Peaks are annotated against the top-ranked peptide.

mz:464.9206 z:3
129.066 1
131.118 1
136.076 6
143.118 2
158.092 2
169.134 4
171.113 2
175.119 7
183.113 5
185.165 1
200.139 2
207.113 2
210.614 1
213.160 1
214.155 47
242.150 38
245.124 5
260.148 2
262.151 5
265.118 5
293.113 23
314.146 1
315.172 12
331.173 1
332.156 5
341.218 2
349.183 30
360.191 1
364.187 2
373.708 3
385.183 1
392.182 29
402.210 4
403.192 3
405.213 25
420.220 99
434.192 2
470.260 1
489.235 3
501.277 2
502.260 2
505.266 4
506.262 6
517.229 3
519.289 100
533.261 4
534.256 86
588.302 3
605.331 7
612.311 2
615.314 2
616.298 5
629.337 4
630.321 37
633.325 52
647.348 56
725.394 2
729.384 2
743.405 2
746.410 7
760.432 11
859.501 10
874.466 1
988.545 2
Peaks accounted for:
  129.066 b(1)
  136.076 imm. Y
  143.118 int VA-CO
  158.092 y(1)-NH3
  171.113 int VA
  175.119 y(1)
  185.165 int VL-CO
  210.614 y(4)²⁺
  213.160 int VL
  214.155 a(2)
  242.150 b(2)
  245.124 y(2)-NH3
  260.148 y(5)²⁺
  262.151 y(2)
  265.118 int YE-CO
  293.113 int YE
  315.172 y(6)-H2O²⁺
  331.173 y(3)-H2O
  332.156 y(3)-NH3
  341.218 int VLQ
  349.183 y(3)
  392.182 int YEV
  402.210 y(4)-H2O
  403.192 y(4)-NH3
  405.213 b(3)
  420.220 y(4)
  470.260 int EVLQ
  501.277 y(5)-H2O
  502.260 y(5)-NH3
  505.266 int IYEV
  506.262 a(4)
  519.289 y(5)
  534.256 b(4)
  605.331 a(5)
  615.314 b(5)-H2O
  629.337 y(6)-H2O
  630.321 y(6)-NH3
  633.325 b(5)
  647.348 y(6)
  743.405 y(7)-NH3
  746.410 b(6)
  760.432 y(7)
  859.501 y(8)
  874.466 b(7)
  988.545 y(9)
Peptide call: (+57.02)-AIYEVLQVASSR (probable, 85%)
PTMs: carbamidomethylation on the N-terminus | Calculated mass: 1391.7409 Da | Bonds covered: 11 of 11 | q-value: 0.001 | Taxon: Homo sapiens | Neutral mass: 1391.740 Da

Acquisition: Sample species: Homo sapiens. Cross-linking mass spectrometry of recombinant DNMT3A1 (residues 1-427) bound to H3Kc36me2-modified nucleosomes, to map the interfaces between the methyltransferase and the nucleosome. All runs come from one cross-linked complex and are repeat injections or replicates, with no condition groups. The peptides result from digestion with trypsin. These spectra were measured on Orbitrap Fusion Lumos.